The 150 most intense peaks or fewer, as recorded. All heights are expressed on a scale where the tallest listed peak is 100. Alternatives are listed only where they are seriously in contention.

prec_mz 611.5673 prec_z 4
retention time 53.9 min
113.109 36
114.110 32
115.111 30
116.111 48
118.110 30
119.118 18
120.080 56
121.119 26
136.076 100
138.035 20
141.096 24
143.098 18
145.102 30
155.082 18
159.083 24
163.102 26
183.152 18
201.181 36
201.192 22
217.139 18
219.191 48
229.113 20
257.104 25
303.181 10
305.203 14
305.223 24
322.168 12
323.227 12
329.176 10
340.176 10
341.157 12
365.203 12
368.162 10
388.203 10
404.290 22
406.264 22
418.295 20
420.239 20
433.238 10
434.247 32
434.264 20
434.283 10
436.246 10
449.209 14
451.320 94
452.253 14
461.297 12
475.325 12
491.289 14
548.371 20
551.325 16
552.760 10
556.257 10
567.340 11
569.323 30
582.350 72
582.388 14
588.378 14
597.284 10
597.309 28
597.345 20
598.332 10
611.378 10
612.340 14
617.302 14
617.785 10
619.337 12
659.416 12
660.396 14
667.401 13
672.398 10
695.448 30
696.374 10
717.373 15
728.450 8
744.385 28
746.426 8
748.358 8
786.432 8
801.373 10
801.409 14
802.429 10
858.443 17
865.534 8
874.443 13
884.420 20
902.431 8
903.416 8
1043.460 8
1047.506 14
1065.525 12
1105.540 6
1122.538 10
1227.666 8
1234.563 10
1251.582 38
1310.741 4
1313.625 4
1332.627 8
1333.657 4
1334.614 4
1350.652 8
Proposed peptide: (itraq8)-EYFGTYGEVVEAVIMK(itraq8)
Confidence: 99%
Elemental formula: C99[13C]14H175N23[15N]2O32S
Monoisotopic mass: 2442.2966 Da
Error: -23.1 ppm
Intensity explained: 41%
Bond coverage: 12 of 15
Measured neutral mass: 2442.240 Da
Fragment annotation: 451.320 y1, 582.350 y2, 695.448 y3, 865.534 y5, 434.247 b1, 597.309 b2, 744.385 b3, 801.409 b4, 1065.525 b6, 1122.538 b7, 1251.582 b8, 1350.652 b9, 434.283 y1-NH3, 1047.506 b6-H2O, 1332.627 b9-H2O, 406.264 a1, 569.323 a2, 368.162 YFG internal, 136.076 immonium Y, 113.109 reporter, 114.110 reporter, 115.111 reporter, 116.111 reporter, 118.110 reporter, 119.118 reporter, 121.119 reporter

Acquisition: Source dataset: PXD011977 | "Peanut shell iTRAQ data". Species sampled: Arachis hypogaea. Experimental condition: run type: fraction series; material: shell; extract: high-pH reversed-phase peptide fraction; itraq channels: mixed treatment conditions. Protein digestion was performed with trypsin. What were the spectra measured on? TripleTOF 5600.